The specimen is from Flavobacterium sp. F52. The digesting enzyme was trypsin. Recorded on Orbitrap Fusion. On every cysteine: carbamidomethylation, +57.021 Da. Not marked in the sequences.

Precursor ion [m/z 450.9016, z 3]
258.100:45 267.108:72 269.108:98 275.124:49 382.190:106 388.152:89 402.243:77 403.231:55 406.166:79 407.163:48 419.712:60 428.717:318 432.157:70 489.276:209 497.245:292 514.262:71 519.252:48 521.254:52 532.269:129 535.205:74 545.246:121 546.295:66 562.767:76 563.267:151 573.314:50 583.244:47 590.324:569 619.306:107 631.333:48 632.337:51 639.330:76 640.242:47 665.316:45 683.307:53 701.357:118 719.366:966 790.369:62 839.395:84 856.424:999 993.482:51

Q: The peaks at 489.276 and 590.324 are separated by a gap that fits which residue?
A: Subtraction gives 101.048, which matches the residue mass of threonine (T) (101.048).

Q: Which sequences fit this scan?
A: LIMHHETSGAVR (very strong)

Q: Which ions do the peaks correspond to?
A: 402.243 (y4) | 489.276 (y5 +S) | 590.324 (y6 +T) | 719.366 (y7 +E) | 856.424 (y8 +H) | 428.717 (y8 2+) | 993.482 (y9 +H) | 497.245 (y9 2+) | 562.767 (y10 2+ +M) | 619.306 (y11 2+ +I) | 632.337 (b5) | 701.357 (y7-H2O) | 839.395 (y8-NH3) | 419.712 (y8-H2O 2+) | 267.108 (int. HE) | 269.108 (int. MH) | 275.124 (int. HH) | 382.190 (int. IMH) | 406.166 (int. MHH) | 519.252 (int. IMHH) | 535.205 (int. MHHE)

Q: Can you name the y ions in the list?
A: y4, y5, y6, y7, y8, y9, y10 and y11.

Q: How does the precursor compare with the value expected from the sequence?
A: Calculation gives m/z 450.9031, hence an error of -3.3 ppm.

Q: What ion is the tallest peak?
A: Ion: y8. m/z: 856.424. Corresponds to the last 8 residues (HETSGAVR), charge 1+.

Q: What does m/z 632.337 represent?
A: The signal at m/z 632.337 corresponds to b5, namely the first 5 residues (LIMHH), charge 1+.